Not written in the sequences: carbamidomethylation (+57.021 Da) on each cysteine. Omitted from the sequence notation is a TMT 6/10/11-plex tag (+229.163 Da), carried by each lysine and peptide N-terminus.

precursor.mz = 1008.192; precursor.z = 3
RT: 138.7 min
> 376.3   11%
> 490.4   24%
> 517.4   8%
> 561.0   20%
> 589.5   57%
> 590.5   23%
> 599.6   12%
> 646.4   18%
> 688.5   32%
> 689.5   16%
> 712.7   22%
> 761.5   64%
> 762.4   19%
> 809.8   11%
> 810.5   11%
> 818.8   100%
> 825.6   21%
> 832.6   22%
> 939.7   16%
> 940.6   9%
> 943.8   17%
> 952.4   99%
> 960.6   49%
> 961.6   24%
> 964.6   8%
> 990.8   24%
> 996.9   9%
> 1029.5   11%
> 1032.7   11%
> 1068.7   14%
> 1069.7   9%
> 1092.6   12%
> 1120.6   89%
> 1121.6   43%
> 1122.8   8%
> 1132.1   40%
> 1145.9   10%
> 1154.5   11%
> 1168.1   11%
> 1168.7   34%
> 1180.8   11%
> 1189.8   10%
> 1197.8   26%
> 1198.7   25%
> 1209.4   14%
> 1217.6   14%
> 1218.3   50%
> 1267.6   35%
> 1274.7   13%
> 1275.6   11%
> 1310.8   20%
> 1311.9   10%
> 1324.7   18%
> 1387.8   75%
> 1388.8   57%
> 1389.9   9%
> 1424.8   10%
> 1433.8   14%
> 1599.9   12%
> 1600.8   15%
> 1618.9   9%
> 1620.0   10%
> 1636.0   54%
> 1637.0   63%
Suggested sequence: SSIEDAQCPGLPDLIEENHVVNK [high]
PTMs: only the fixed ones
Theoretical neutral mass: 3021.5483 Da
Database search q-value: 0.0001
Protein: Disks large-associated protein 5 (DLGAP5, Q15398)
Protein's organism: Homo sapiens
Stretches of unproven order: S1-I3, P9-G10, P12-D13, N22-K23
Labelled peaks: 818.8 y12^2 | 952.4 y15^2 | 1120.6 b8 | 1387.8 b11 | 761.5 b5 | 1637.0 y12 13C | 589.5 y3 | 1388.8 b11 13C | 1636.0 y12 | 960.6 b7 | 1121.6 b8 13C | 1267.6 b21^2 | 688.5 y4 | 1197.8 y8 | 961.6 b7 13C | 490.4 y2 | 590.5 y3 13C | 832.6 b6 | 712.7 y10^2 | 825.6 y5 | 1310.8 y9 | 561.0 b8^2 | 762.4 b5 13C | 646.4 b4 | 689.5 y4 13C | 939.7 y6 | 1600.8 b13 13C | 1068.7 y7 | 1217.6 b9 or b20^2 | 1274.7 b10 | 1599.9 b13 | 1092.6 a8 | 599.6 y8^2 | 376.3 y1 or a2 | 1168.1 b19^2 | 1275.6 b10 13C | 1311.9 y9 13C | 1620.0 y12-NH3 13C | 1618.9 y12-NH3 | 940.6 y6 13C | 1069.7 y7 13C | 517.4 b3

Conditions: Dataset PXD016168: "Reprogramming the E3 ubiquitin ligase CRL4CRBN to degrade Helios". The biological material was derived from Homo sapiens. Conditions of this sample: run type: fraction series; strain: Jurkat; material: cells; health: T-cell acute lymphoblastic leukemia cell line; time: 4 hours; tmt channels: vehicle (DMSO) x3, ALV1 1 µM, ALV2 1 µM; fraction: 17. The proteins were cleaved with trypsin. Mass spectrometer: Orbitrap Fusion Lumos. Fragmentation method: CID. Fragment m/z values are accurate only to about 0.5.